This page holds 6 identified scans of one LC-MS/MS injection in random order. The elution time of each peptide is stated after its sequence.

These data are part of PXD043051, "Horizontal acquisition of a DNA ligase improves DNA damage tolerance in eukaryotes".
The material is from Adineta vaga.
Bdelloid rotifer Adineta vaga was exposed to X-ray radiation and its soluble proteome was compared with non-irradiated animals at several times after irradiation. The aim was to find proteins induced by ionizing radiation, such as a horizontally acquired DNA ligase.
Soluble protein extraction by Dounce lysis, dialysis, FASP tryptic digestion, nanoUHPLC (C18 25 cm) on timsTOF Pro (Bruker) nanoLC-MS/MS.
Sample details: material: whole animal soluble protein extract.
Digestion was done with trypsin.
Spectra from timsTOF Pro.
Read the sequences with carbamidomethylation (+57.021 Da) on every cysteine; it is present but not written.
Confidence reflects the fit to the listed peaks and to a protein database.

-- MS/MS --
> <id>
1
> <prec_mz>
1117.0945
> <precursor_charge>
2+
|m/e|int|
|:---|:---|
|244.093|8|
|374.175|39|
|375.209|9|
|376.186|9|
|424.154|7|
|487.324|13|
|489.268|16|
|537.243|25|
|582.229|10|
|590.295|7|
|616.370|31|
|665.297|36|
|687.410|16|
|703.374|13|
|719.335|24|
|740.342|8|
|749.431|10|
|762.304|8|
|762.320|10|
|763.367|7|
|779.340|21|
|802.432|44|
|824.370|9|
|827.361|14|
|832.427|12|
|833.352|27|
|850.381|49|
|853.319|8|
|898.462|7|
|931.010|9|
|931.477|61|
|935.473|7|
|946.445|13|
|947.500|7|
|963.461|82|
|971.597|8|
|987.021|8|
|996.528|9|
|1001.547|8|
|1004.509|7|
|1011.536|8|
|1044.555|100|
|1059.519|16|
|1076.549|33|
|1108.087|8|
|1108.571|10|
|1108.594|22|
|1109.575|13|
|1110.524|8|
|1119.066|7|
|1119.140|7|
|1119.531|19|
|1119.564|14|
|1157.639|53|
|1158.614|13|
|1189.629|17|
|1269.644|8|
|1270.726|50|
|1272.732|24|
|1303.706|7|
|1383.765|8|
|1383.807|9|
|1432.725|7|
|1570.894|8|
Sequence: LMEYQNAILIIEDAENIIK (99%)
Identified fragments:
- y9, 1044.555
- b8, 963.461
- y8, 931.477
- y10, 1157.639
- y11, 1270.726
- b7, 850.381
- y7, 802.432
- b3, 374.175
- b5, 665.297
- b9, 1076.549
- y5, 616.370
- b7-NH3, 833.352
- b4, 537.243
- b6, 779.340
- b10, 1189.629
- y6, 687.410
- b9-NH3, 1059.519
- y4, 487.324
- b8-NH3, 946.445
- parent-NH3(2+), 1108.571
- b6-NH3, 762.320
- y12, 1383.807
- EN internal, 244.093
- parent-H2O(2+), 1108.087
- MEY internal, 424.154
- a8, 935.473
RT (min): 98.3

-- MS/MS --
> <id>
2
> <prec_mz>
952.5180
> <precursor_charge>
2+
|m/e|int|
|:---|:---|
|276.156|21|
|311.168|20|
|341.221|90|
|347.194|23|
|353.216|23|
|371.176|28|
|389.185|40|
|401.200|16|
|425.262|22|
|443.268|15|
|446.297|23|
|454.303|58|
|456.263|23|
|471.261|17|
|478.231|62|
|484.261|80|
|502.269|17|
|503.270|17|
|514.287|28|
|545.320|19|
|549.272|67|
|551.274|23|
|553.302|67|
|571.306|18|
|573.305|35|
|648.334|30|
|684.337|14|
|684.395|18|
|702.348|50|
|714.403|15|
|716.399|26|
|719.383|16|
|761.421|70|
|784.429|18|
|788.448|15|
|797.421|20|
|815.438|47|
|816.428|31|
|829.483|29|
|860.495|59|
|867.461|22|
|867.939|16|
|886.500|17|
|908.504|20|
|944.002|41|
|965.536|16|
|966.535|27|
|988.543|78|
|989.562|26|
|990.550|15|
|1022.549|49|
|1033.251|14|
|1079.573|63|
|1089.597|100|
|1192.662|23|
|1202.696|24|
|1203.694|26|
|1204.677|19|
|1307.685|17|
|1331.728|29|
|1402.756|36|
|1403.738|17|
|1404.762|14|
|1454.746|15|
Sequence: GLMSLAELTQVLVAMAEK (99%)
Identified fragments:
- y10, 1089.597
- b5-H2O, 484.261
- y9, 988.543
- y7, 761.421
- y5, 549.272
- y4, 478.231
- y8, 860.495
- b7, 702.348
- b8, 815.438
- parent-NH3(2+), 944.002
- b4, 389.185
- y13, 1402.756
- b6, 573.305
- y6, 648.334
- y12, 1331.728
- b4-H2O, 371.176
- y11 M+1, 1203.694
- y11, 1202.696
- y3, 347.194
- y16(2+), 867.461
- y2, 276.156
- b8-H2O, 797.421
- b5, 502.269
- SLAE internal, 401.200
- b7-H2O, 684.337
RT (min): 101.1

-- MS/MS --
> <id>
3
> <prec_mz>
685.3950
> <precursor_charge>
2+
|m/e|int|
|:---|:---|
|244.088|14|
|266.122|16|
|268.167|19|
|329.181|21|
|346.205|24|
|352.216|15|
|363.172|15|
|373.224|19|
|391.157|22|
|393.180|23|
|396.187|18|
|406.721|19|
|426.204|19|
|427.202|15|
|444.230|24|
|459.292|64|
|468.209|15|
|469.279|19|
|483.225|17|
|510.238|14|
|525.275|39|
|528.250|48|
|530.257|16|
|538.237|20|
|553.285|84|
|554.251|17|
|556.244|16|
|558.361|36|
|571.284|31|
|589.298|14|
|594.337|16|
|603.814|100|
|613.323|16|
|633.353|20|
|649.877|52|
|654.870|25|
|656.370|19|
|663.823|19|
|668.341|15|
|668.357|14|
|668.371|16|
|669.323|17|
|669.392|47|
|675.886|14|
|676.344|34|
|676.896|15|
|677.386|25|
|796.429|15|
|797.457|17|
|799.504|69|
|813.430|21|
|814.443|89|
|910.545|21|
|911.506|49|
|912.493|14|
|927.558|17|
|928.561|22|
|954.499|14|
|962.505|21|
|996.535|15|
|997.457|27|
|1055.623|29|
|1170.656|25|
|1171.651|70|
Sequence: AKDQQIQVLQAK (99%)
Identified fragments:
- y7, 799.504
- y4, 459.292
- y11(2+), 649.877
- b8, 911.506
- y6-NH3, 669.392
- y5, 558.361
- b5, 571.284
- y9, 1055.623
- y10, 1170.656
- y3, 346.205
- y3-NH3, 329.181
- y8-NH3, 910.545
- b7(2+), 406.721
- b4-NH3, 426.204
- QIQV internal, 469.279
- b5-NH3, 554.251
- y8, 927.558
RT (min): 19.3

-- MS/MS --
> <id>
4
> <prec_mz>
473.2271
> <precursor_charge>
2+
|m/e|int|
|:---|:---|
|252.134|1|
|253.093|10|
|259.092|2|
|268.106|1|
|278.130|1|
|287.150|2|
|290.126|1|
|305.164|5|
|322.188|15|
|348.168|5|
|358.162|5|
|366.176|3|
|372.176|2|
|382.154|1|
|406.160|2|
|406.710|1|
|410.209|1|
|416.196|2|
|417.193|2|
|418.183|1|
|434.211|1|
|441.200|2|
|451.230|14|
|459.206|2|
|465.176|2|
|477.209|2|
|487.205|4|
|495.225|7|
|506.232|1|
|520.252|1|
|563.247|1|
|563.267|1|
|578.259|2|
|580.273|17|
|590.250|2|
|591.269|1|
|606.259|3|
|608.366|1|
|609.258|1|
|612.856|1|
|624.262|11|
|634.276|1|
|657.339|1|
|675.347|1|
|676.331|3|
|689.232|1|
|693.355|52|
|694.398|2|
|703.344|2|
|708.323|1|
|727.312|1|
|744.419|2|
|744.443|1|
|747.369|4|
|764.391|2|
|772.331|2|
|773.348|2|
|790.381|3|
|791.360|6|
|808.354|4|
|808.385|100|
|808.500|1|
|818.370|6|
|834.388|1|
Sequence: HDLEEFR (99%)
Identified fragments:
- y6, 808.385
- y5, 693.355
- y4, 580.273
- y2, 322.188
- y3, 451.230
- b5, 624.262
- b2, 253.093
- b4, 495.225
- y6-NH3, 791.360
- DLE internal, 358.162
- y2-NH3, 305.164
- b3-H2O, 348.168
- DLEE internal, 487.205
- b5-H2O, 606.259
- b3, 366.176
- y5-NH3, 676.331
- y6-H2O, 790.381
- EE internal, 259.092
- EEF internal, 406.160
- LEE internal, 372.176
- b4-H2O, 477.209
- y5-H2O, 675.347
- y4-NH3, 563.247
RT (min): 19.5

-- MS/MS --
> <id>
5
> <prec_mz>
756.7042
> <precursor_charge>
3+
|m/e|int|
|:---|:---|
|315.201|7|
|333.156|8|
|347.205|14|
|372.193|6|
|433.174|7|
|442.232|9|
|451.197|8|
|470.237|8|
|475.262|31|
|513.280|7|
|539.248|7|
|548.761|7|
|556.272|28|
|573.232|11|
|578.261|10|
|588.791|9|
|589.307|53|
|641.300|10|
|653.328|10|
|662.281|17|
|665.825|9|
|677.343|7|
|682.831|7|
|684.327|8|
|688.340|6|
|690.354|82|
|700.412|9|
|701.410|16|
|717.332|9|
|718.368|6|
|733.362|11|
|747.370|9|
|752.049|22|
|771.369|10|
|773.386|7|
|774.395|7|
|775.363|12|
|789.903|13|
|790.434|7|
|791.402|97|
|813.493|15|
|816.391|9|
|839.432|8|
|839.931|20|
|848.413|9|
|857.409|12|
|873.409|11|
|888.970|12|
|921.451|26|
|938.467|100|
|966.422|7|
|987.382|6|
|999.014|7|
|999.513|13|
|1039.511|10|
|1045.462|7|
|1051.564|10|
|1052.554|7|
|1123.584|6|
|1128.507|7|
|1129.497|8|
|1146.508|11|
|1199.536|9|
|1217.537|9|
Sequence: VINDNPYGN(deam)GTAIFTTNGATAR (95%)
Identified fragments:
- y9, 938.467
- y8, 791.402
- y7, 690.354
- y6, 589.307
- y5, 475.262
- b5, 556.272
- y9-NH3, 921.451
- y3, 347.205
- b11, 1146.508
- b8, 873.409
- b6, 653.328
- y10, 1051.564
- b12-H2O, 1199.536
- b7, 816.391
- y17-NH3(2+), 848.413
- b4, 442.232
- b12, 1217.537
- b11-NH3, 1129.497
- b5-NH3, 539.248
- b11-H2O, 1128.507
- y8-H2O, 773.386
- b10, 1045.462
- PYGN(deam) internal, 433.174
RT (min): 61.1

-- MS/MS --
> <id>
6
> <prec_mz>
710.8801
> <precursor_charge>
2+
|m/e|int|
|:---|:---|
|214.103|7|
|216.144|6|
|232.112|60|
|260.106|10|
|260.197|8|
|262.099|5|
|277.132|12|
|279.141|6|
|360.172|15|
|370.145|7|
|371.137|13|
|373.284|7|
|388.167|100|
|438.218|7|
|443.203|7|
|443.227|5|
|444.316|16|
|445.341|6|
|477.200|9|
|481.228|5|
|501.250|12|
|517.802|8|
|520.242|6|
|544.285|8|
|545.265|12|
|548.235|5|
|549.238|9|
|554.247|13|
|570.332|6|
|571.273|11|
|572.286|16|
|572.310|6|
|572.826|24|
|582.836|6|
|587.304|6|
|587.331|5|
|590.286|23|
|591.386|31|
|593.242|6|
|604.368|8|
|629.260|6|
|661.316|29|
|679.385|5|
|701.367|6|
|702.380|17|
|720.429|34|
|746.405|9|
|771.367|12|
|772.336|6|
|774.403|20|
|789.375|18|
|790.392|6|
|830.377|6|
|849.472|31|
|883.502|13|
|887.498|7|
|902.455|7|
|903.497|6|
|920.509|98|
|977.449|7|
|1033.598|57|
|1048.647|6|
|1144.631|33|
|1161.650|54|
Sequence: CVQLAEEFALLK (99%)
Identified fragments:
- b3, 388.167
- y8, 920.509
- a2, 232.112
- y9, 1033.598
- y10, 1161.650
- y6, 720.429
- y10-NH3, 1144.631
- y7, 849.472
- y5, 591.386
- y4, 444.316
- b5, 572.286
- a3, 360.172
- b3-NH3, 371.137
- b4, 501.250
- b2, 260.106
- AEEF internal, 477.200
- y2, 260.197
- y3, 373.284
- b8, 977.449
- b7, 830.377
RT (min): 74.7